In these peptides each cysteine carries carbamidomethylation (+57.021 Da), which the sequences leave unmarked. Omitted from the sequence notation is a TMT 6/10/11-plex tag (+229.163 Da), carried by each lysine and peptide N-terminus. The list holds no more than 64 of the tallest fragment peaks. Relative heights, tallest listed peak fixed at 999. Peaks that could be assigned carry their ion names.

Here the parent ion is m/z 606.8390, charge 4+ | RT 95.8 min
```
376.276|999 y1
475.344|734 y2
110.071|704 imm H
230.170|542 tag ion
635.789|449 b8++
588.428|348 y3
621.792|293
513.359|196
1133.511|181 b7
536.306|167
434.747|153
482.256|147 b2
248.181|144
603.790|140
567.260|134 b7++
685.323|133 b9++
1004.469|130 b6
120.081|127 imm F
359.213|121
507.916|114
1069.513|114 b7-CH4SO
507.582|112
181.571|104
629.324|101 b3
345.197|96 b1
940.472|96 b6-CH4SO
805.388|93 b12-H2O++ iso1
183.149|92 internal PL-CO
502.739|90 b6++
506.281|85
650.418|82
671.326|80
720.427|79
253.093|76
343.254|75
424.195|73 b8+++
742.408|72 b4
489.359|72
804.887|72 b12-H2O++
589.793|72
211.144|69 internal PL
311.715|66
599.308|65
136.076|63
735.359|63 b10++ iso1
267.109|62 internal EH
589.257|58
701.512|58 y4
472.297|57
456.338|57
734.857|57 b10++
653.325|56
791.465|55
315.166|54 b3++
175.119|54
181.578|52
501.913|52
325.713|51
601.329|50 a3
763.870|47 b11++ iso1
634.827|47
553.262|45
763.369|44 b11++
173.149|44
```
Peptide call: DHFLM(ox)DEHVVGTPLLVK (prob. 99%)
Error: -0.8 ppm
From protein: Semaphorin-4A (Sema4a, Q62178)
Residues: 394-410
Residues the ladder does not order: M5-D6, T12-P13

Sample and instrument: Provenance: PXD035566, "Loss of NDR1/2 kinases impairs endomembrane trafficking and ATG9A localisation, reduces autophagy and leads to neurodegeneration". Taxonomy: Mus musculus. Sample details: strain: C57BL/6J background; material: hippocampus; time: postnatal day 20; extract: total proteome (phospho-enrichment flow-through), high-pH reversed-phase fraction; tmt mix: 5 control and 5 Ndr1/2 double knockout hippocampi; fraction: high-pH fraction 4. Proteolysis: trypsin. MS/MS on Orbitrap Eclipse, fragmentation by HCD.